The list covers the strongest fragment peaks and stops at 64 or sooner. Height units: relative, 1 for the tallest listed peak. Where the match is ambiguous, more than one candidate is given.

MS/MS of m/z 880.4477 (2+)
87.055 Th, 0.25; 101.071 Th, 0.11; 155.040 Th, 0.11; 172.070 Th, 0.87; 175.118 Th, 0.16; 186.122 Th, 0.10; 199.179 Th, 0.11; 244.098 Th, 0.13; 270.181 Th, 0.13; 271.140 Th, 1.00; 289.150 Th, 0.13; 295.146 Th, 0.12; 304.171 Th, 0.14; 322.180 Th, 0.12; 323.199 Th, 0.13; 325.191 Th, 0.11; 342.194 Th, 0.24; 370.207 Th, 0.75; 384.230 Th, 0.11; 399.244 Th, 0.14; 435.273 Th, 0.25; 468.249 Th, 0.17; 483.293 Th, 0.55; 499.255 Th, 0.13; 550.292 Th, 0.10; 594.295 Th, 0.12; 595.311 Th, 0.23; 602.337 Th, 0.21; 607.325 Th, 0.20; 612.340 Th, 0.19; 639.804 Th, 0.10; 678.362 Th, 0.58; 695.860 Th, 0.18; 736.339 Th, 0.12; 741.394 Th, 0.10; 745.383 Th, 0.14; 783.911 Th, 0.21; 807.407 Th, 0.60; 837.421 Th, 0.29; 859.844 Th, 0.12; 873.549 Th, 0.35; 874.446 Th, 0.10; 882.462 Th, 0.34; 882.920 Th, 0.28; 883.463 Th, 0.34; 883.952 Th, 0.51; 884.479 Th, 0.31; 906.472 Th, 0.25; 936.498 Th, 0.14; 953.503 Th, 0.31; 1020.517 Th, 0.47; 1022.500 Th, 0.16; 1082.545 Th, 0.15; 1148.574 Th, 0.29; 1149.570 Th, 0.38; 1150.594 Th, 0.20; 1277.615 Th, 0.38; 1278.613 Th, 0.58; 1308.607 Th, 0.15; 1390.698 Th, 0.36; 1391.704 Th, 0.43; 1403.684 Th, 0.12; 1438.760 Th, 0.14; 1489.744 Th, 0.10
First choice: GNVVLEQNVEAGDIFR
Confidence: firm, 99%
Alternatives: nothing close
Molecular formula: C76H122N22O26
Calculated monoisotopic mass: 1758.8901 Da
Share of listed intensity explained: 63%
Cleavages seen: 13 of 15
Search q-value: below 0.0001
Protein: Isocitrate dehydrogenase [NADP] (idh, Q88FS1)
Position in protein: 443-458
Protein's organism: Pseudomonas putida
Matched peaks: 87.06 (immonium N), 101.07 (immonium Q), 172.07 (b2), 175.12 (y1), 271.14 (b3), 370.21 (b4), 435.27 (y3), 483.29 (b5), 550.29 (y4), 595.31 (b6-NH3), 607.33 (y5), 612.34 (b6), 678.36 (y6), 695.86 (y12²⁺), 745.38 (y13²⁺), 807.41 (y7), 837.42 (b8-NH3), 906.47 (y8), 953.50 (b9), 1020.52 (y9), 1082.55 (b10), 1148.57 (y10), 1149.57 (y10 13C), 1277.62 (y11), 1278.61 (y11 13C), 1308.61 (b13-NH3), 1390.70 (y12), 1391.70 (y12 13C), 1489.74 (y13)

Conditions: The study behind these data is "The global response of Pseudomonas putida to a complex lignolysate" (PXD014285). Derived from Pseudomonas putida KT2440. Sample details: strain: KT2440; material: cell pellet; time: 10 hours. Protease used: trypsin. Instrument = 6550 iFunnel Q-TOF LC/MS.